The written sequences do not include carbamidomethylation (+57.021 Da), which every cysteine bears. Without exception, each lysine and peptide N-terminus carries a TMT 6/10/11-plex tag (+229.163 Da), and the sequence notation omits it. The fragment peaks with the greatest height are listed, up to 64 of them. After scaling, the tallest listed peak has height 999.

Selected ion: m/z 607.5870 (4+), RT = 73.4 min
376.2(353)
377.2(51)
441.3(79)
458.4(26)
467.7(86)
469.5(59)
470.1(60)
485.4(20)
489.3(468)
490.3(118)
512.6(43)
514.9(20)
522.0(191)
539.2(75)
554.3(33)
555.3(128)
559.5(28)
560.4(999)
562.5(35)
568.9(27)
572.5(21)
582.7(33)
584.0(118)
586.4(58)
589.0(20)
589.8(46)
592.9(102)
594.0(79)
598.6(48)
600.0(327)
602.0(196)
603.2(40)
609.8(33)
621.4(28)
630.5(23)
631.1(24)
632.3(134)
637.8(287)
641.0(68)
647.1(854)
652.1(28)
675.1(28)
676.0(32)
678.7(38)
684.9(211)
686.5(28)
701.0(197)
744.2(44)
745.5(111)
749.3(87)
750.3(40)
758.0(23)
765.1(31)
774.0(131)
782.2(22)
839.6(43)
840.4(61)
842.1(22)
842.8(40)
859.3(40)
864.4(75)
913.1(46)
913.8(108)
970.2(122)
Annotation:
| m/z | ion |
|---|---|
| 376.2 | y1 |
| 377.2 | y1 iso1 |
| 467.7 | b11(3+) |
| 485.4 | b3 |
| 489.3 | y2 |
| 490.3 | y2 iso1 |
| 522.0 | b12(3+) |
| 560.4 | b13(3+) |
| 602.0 | y3 |
| 603.2 | y3 iso1 |
| 632.3 | b10(2+) |
| 647.1 | b15(3+) |
| 684.9 | b16(3+) |
| 701.0 | b11(2+) |
| 744.2 | b5 |
| 745.5 | y10(2+) |
| 749.3 | y4 |
| 750.3 | y4 iso1 |
| 774.0 | y11(2+) |
| 864.4 | y5 |
| 970.2 | b15(2+) |
Putative peptide: ALAVCHGPLDHYDFLIK, 99%
Theoretical neutral mass: 2426.3186 Da
Bond coverage: 11 of 16
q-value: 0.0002

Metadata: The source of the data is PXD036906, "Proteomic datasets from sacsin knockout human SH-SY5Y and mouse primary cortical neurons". Species: Mus musculus. The proteins had been digested by trypsin. Fragmentation used: CID. Fragment tolerance: 0.5 m/z.